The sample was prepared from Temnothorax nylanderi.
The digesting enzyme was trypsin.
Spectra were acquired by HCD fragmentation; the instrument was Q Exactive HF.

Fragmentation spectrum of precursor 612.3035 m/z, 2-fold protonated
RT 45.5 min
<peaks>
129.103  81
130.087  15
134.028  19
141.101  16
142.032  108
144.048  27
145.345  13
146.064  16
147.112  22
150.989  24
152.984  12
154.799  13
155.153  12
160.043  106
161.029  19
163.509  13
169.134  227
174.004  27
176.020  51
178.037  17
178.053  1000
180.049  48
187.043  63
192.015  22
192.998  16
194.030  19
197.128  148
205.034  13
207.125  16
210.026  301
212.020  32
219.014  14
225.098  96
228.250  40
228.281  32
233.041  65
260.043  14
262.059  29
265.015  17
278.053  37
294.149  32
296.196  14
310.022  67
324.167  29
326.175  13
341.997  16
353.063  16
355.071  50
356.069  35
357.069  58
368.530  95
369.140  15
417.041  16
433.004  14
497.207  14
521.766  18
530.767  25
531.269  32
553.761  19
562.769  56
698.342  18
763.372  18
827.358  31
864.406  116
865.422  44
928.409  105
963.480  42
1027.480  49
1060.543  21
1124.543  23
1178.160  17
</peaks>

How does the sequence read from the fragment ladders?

A precursor at m/z 612.3035 with charge 2+ means a neutral mass of 1222.592 Da.

y series, C-terminal end first, starting from the mass of water plus a proton (19.018):
y1 147.112: +128.094 = K
y2 294.149: +147.037 = M(+15.99)
y? 827.358: +533.209 = an open gap
y? 928.409: +101.051 = T
y? 1027.480: +99.071 = V
y? 1124.543: +97.063 = P
Subtracting the last y ion from MH+: 99.06 = V

b ions in order from the N-terminus, measured from a proton (1.007):
b2 197.128: +196.121 = a gap consistent with P + V
b3 296.196: +99.068 = V

Combined: VPVT<gap 533.209>M(ox)K. These steps give only the mass of each gap.

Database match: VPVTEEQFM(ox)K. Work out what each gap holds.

Gap 533.209 -> EEQF (533.212)
The peptide's calculated mass is 1222.590 Da.

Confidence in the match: very strong
Peak assignments:
a2	169.134
b2	197.128
y7-CH4SO	864.406
y7	928.409
y1-H2O	129.103
y9²⁺	562.769
y8	1027.480
y8-CH4SO	963.480
y9-CH4SO²⁺ iso1	531.269
y2	294.149
y6	827.358
y9-CH4SO²⁺	530.767
y9	1124.543
y1	147.112
y9-H2O²⁺	553.761
y1-NH3	130.087
b3	296.196